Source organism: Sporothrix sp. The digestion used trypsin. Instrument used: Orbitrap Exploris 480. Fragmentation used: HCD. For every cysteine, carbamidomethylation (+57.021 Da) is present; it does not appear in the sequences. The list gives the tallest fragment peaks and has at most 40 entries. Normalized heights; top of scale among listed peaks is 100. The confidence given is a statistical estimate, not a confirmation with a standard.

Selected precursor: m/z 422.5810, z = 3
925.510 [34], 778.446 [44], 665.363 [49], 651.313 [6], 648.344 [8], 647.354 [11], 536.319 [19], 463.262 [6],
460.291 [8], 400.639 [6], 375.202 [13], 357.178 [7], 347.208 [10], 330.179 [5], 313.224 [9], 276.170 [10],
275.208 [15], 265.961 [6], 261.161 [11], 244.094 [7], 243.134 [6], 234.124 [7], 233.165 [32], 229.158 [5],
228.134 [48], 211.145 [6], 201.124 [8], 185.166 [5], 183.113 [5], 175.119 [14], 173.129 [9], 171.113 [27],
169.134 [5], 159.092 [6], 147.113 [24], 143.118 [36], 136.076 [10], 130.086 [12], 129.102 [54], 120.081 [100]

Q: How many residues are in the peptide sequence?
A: Number of residues: 11.

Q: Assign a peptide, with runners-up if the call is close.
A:
* LGGLFLENFKK	99%

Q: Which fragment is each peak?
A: immonium F 120.08 | y1-18 129.10 | y5 665.36 | b3 228.13 | y6 778.45 | a2 143.12 | y7 925.51 | internal LF-28 233.17 | b2 171.11 | y1 147.11 | y4 536.32 | y2 275.21 | internal GGLF 375.20 | y1-17 130.09 | y5-18 647.35 | internal LF 261.16 | internal FK 276.17 | internal EN 244.09 | internal LEN 357.18 | y7^2+ 463.26 | internal LE 243.13

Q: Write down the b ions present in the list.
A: b2 and b3.